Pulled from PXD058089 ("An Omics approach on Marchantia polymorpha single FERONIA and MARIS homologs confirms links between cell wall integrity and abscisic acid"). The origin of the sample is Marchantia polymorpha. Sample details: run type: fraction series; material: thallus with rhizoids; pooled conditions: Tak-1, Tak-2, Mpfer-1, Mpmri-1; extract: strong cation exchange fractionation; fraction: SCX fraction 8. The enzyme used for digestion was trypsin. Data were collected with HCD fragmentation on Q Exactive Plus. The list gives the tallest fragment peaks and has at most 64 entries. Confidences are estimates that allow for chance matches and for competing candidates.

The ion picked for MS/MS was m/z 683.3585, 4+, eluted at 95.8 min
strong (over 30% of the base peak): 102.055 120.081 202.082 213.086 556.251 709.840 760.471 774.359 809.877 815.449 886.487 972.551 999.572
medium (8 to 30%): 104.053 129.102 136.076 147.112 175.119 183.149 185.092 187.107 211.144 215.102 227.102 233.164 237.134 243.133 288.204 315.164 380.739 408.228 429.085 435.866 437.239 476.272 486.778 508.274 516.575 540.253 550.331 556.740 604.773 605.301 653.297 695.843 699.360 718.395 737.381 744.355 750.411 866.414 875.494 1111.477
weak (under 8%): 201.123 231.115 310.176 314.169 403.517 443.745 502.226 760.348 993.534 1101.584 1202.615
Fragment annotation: {"147.11": "y1+", "476.27": "y4+", "718.40": "y6+", "815.45": "y7+", "408.23": "y7++", "886.49": "y8+", "443.75": "y8++", "999.57": "y9+", "237.13": "b2+", "1111.48": "b10+", "556.25": "b10++", "604.77": "b11++", "403.52": "b11+++", "653.30": "b12++", "435.87": "b12+++", "709.84": "b13++", "774.36": "b14++", "516.58": "b14+++", "809.88": "b15++", "540.25": "b15+++", "866.41": "b16++", "129.10": "y1-H2O+", "183.15": "int. PI-CO", "211.14": "int. PI", "243.13": "int. IE", "314.17": "int. IEA", "437.24": "int. PPIE", "508.27": "int. PPIEA", "102.06": "immonium E", "104.05": "immonium M"}
Assignment: VHAAQKDDDMPPIEAILAPLESEIK
Match probability: 0.99
Other contenders: none in contention
Modifications: none; Molecular formula: C120H196N30O40S; Precursor error: +3.8 ppm; Observed mass: 2729.405 Da; Order not shown by the fragments: V1-H2, A3-M10, L20-E21, S22-I24